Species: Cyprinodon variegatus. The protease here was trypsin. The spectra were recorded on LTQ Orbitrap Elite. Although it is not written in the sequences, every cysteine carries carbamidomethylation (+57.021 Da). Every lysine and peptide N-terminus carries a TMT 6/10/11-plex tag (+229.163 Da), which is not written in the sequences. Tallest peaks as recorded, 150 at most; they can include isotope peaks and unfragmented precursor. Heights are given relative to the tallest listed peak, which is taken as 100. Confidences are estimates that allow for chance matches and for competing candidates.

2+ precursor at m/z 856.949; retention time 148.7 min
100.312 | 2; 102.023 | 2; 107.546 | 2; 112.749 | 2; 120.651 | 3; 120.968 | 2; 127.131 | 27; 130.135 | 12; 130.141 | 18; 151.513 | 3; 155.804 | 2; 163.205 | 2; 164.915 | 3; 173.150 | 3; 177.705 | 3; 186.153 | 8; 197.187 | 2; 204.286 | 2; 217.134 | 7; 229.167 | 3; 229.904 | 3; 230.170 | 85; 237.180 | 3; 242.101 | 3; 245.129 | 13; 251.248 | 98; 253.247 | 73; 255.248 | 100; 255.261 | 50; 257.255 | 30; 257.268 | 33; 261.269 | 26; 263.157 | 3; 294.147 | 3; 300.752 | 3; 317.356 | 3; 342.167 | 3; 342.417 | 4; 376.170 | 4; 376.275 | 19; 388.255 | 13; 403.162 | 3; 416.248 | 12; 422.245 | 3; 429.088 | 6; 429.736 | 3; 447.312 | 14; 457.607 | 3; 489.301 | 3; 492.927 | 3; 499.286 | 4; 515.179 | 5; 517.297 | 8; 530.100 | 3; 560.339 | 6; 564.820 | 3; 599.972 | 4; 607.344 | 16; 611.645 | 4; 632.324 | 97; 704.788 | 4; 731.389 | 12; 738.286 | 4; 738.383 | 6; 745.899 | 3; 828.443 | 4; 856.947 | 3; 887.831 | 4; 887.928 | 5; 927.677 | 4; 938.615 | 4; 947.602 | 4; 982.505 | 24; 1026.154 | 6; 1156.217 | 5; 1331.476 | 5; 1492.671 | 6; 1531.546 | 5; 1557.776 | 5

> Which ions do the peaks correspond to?
376.275 (y(1) +K), 447.312 (y(2) +A), 607.344 (y(3) +C), 738.383 (y(4) +M), 982.505 (y(6) +PF), 416.248 (b(1) +W), 517.297 (b(2) +T), 632.324 (b(3) +D), 731.389 (b(4) +V), 828.443 (b(5) +P), 499.286 (b(2)-H2O), 388.255 (a(1)), 489.301 (a(2)), 856.947 (parent 2+), 376.170 (int(PFM)), 230.170 (whole tag), 127.131 (reporter), 130.135 (reporter), 130.141 (reporter)

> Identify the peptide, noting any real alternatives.
WTDVPFMCAK (confident, 99%)

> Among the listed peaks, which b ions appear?
b1, b2, b3, b4 and b5.

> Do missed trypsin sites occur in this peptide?
Missed cleavages: none.